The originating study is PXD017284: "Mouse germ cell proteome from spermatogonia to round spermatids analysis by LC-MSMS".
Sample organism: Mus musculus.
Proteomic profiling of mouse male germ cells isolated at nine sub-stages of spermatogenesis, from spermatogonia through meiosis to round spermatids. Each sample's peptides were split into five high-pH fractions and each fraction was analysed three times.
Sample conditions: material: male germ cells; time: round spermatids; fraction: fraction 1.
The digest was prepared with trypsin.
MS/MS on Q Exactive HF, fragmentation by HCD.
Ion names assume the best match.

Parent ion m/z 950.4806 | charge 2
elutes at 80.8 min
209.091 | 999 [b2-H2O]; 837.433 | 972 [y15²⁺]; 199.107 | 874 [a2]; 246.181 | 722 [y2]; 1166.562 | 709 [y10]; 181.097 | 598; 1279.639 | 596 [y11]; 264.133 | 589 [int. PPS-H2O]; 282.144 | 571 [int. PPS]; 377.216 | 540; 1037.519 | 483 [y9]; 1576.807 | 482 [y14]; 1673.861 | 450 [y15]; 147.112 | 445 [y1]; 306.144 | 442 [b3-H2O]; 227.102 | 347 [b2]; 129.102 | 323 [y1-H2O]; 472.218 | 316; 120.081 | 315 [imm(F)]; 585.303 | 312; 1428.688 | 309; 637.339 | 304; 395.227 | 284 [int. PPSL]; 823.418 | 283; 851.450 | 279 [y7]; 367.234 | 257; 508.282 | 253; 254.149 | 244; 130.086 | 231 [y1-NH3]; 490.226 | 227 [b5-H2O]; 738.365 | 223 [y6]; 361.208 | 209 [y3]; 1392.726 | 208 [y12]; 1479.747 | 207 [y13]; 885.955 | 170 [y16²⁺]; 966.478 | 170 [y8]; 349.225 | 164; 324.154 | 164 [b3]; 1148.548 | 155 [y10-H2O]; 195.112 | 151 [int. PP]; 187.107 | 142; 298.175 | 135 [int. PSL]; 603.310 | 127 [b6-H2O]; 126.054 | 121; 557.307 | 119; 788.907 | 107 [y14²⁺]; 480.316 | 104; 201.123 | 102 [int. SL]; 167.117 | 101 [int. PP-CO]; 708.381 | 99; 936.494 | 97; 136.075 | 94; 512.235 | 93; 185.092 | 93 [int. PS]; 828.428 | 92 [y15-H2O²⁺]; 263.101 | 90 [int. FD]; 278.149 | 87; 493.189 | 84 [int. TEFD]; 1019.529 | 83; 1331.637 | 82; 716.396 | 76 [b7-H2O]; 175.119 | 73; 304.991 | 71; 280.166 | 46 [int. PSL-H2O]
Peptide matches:
1) EPPPSLLEADLTEFDVK - 99%
Formula: C86H134N18O30 | Calculated mass: 1898.9513 Da | Intensity explained: 73% | Backbone bonds with an ion: 14 of 16 | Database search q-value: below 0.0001 | Precursor neutral mass: 1898.947 Da | Order not fixed by the main ion series: T12-F14